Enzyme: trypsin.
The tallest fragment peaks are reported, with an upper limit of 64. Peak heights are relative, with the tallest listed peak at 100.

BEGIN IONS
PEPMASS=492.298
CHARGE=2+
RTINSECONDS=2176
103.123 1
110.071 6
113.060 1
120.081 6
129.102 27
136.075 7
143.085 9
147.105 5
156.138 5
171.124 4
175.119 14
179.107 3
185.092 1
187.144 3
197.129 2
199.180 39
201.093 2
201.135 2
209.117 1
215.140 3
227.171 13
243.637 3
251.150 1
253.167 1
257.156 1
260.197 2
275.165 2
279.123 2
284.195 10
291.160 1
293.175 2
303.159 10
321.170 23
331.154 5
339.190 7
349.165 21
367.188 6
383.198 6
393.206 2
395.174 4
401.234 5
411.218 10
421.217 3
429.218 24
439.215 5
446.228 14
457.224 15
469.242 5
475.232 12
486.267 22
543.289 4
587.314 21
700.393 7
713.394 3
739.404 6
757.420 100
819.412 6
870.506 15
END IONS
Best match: LLGLTPVDR - 99%
Elemental formula: C44H78N12O13
Theoretical neutral mass: 982.5811 Da
Matched intensity: 46%
Backbone bonds with an ion: 6 of 8
Order not shown by the fragments: P6-D8
Peak annotations: y1 at 175.119; internal-LT-CO at 187.144; internal-PV at 197.129; a2 at 199.180; internal-LT at 215.140; y4++ at 243.637; b3 at 284.195; y4-NH3 at 469.242; y4 at 486.267; y5 at 587.314; y6 at 700.393; y7-H2O at 739.404; y7 at 757.420; y8 at 870.506